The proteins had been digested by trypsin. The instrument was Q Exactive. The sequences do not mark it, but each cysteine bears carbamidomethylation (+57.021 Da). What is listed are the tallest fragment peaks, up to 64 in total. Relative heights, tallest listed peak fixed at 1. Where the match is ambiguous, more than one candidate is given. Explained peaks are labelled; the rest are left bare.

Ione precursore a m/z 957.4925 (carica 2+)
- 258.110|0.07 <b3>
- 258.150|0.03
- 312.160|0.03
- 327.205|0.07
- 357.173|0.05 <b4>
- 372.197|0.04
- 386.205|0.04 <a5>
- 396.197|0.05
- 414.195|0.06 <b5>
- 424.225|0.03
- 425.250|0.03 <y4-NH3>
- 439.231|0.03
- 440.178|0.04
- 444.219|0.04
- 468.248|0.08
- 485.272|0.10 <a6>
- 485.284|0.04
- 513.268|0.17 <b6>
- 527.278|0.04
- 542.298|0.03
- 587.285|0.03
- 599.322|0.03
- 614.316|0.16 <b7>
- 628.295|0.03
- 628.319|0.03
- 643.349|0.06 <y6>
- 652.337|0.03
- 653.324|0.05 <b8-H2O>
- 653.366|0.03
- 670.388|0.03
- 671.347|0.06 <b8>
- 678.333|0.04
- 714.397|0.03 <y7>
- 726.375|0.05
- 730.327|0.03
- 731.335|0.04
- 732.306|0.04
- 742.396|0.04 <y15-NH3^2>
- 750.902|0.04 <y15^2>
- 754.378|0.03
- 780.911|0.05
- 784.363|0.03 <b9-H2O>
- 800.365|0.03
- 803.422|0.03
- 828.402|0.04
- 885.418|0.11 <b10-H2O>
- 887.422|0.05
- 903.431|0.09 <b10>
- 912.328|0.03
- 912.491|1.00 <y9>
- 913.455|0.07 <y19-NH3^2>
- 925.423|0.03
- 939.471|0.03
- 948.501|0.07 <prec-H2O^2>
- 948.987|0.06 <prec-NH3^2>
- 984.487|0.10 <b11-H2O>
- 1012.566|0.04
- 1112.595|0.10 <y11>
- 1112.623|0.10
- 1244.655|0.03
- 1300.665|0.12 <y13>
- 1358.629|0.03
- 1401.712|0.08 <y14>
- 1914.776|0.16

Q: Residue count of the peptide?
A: A total of 20 residues.

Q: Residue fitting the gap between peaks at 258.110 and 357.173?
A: Gap: 99.063 | Match: valine (V) | Residue mass: 99.068

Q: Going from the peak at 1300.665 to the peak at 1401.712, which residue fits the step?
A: The residue mass of threonine (T) is 101.048, which matches the gap of 101.047.

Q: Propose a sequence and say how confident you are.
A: AADVGVTGMTVPTASNPLGR, 99%